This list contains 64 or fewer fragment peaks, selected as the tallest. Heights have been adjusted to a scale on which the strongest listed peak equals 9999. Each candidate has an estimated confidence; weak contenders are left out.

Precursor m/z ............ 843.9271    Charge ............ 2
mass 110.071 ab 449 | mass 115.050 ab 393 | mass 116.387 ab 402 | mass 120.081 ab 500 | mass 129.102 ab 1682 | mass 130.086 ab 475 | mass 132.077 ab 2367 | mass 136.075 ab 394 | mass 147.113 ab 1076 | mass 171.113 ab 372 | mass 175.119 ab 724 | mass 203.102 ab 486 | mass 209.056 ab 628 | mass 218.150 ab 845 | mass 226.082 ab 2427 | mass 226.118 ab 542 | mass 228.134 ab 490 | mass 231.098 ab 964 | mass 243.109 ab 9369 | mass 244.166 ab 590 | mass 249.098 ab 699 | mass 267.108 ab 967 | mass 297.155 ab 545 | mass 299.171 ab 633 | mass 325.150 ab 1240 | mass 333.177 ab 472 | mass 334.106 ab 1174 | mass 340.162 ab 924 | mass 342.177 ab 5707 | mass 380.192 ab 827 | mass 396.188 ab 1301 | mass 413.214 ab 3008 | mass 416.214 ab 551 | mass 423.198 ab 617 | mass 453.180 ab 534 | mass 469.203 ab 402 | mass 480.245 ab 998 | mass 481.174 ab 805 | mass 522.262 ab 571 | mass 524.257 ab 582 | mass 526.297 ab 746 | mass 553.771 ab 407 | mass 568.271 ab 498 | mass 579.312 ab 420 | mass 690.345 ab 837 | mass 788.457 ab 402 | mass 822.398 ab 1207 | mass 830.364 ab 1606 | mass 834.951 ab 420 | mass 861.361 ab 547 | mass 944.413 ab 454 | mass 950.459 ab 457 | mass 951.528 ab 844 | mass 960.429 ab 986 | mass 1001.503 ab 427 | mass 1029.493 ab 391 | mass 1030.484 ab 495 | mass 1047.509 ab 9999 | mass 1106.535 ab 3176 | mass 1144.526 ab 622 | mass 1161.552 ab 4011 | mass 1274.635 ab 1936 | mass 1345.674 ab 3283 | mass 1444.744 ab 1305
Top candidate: NQVALNPQNT[+27.9949]VFDAK (confidence 90%)
PTMs: formylation on T10 | Calculated mass: 1685.8373 Da | Precursor mass error: +1.4 ppm | Intensity explained: 71% | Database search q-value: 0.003 | Source protein: Heat shock 70 kDa protein 1A (HSPA1A, P0DMV8) | Neutral mass: 1685.840 Da | Residues the ladder does not order: N1-Q2, N9-T10
Matched peaks:
147.113 → y1
218.150 → y2
333.177 → y3
480.245 → y4
579.312 → y5
822.398 → y7
950.459 → y8
1047.509 → y9
524.257 → y9(2+)
1161.552 → y10
1274.635 → y11
1345.674 → y12
1444.744 → y13
243.109 → b2
342.177 → b3
413.214 → b4
526.297 → b5
129.102 → y1-H2O
130.086 → y1-NH3
690.345 → y6-H2O
1029.493 → y9-H2O
1030.484 → y9-NH3
1144.526 → y10-NH3
226.082 → b2-NH3
325.150 → b3-NH3
396.188 → b4-NH3
171.113 → int VA
226.118 → int PQ
228.134 → int QV
299.171 → int QVA
340.162 → int NPQ
469.203 → int PQNT[+27.9949]
568.271 → int PQNT[+27.9949]V
120.081 → immonium F

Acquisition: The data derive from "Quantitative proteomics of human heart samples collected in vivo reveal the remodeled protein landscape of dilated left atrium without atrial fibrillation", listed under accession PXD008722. Sample species: Homo sapiens. Sample conditions: material: right atrium biopsy; clinical group: mitral valve regurgitation; fraction: 1. Protein cleavage by trypsin. Instrument: Q Exactive, HCD.